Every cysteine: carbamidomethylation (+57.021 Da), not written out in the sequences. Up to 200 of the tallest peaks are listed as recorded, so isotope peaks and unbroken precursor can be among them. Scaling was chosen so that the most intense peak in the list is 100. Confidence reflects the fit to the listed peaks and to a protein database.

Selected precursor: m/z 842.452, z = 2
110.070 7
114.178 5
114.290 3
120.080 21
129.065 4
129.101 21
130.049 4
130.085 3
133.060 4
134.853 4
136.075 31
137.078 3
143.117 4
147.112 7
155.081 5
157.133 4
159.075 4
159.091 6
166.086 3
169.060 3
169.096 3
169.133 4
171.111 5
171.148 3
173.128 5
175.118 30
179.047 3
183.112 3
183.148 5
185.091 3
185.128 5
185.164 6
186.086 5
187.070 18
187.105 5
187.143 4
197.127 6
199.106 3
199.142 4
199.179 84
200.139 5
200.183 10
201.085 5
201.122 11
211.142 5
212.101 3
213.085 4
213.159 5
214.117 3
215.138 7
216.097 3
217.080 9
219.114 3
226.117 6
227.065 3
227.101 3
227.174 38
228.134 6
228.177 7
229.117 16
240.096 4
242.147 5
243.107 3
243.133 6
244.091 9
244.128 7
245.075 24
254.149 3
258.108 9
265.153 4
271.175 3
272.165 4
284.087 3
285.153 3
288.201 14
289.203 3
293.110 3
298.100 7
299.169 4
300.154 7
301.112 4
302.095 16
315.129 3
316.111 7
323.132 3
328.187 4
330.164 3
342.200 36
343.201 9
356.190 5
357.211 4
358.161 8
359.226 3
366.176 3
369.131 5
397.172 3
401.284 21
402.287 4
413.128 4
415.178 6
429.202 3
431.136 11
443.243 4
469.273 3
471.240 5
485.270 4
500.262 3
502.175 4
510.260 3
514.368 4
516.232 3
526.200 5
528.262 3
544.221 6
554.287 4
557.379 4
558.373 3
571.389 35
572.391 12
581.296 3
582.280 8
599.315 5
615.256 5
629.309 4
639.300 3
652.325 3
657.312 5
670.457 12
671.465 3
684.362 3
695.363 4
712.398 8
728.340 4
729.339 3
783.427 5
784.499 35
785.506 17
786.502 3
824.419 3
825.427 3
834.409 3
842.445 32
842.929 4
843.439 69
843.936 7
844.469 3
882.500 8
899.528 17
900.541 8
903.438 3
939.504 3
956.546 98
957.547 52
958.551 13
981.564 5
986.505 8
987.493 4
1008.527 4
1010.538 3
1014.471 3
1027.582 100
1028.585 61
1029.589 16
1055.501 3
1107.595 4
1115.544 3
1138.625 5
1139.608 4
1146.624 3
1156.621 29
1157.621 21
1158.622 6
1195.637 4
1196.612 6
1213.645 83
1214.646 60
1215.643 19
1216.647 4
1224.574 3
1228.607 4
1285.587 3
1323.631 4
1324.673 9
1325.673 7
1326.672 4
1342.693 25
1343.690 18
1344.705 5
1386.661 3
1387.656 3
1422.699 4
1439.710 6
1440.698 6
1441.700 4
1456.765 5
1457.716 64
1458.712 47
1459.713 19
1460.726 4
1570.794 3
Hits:
1. LLDQ[Deamidated]GEAGDNVGLLLR (99%)
Formula: C72H122N20O26
Calculated mass: 1682.8839 Da
Intensity explained: 70%
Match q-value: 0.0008
Order not shown by the fragments: none
Peak identities: 175.118 y1; 288.201 y2; 401.284 y3; 514.368 y4; 571.389 y5; 670.457 y6; 784.499 y7; 899.528 y8; 956.546 y9; 1027.582 y10; 1156.621 y11; 1213.645 y12; 1342.693 y13; 1457.716 y14; 1570.794 y15; 227.174 b2; 342.200 b3; 471.240 b4; 528.262 b5; 728.340 b7; 271.175 y2-NH3; 882.500 y8-NH3; 1139.608 y11-NH3; 1195.637 y12-H2O; 1196.612 y12-NH3; 1324.673 y13-H2O; 1439.710 y14-H2O; 1440.698 y14-NH3; 639.300 b6-H2O; 199.179 a2; 842.445 precursor++; 129.065 int. AG; 143.117 int. GL-CO; 159.075 int. Q[Deamidated]G-CO; 171.111 int. GL; 187.070 int. Q[Deamidated]G; 201.085 int. EA; 201.122 int. LD-CO; 214.117 int. NV; 217.080 int. DQ[Deamidated]-CO; 229.117 int. LD; 240.096 int. GEA-H2O; 244.091 int. AGD; 245.075 int. DQ[Deamidated]; 258.108 int. GEA; 298.100 int. Q[Deamidated]GE-H2O; 302.095 int. DQ[Deamidated]G; 315.129 int. GEAG; 316.111 int. Q[Deamidated]GE; 358.161 int. LDQ[Deamidated]; 415.178 int. LDQ[Deamidated]G; 431.136 int. DQ[Deamidated]GE; 200.183 a2 13C; 228.177 b2 13C; 289.203 y2 13C; 343.201 b3 13C; 402.287 y3 13C; 572.391 y5 13C; 671.465 y6 13C; 729.339 b7 13C; 785.506 y7 13C; 786.502 y7 13C2; 957.547 y9 13C; 958.551 y9 13C2; 1028.585 y10 13C; 1029.589 y10 13C2; 1157.621 y11 13C; 1158.622 y11 13C2; 1214.646 y12 13C; 1215.643 y12 13C2; 1216.647 y12 13C3; 1325.673 y13-H2O 13C; 1326.672 y13-H2O 13C2; 1343.690 y13 13C; 1344.705 y13 13C2; 1441.700 y14-NH3 13C; 1458.712 y14 13C; 1459.713 y14 13C2; 1460.726 y14 13C3

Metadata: Sample details: organism: human gut metagenome; material: feces (ex vivo cultured gut microbiota). Digest: trypsin. Acquisition details: instrument Orbitrap Exploris 480, fragmentation HCD.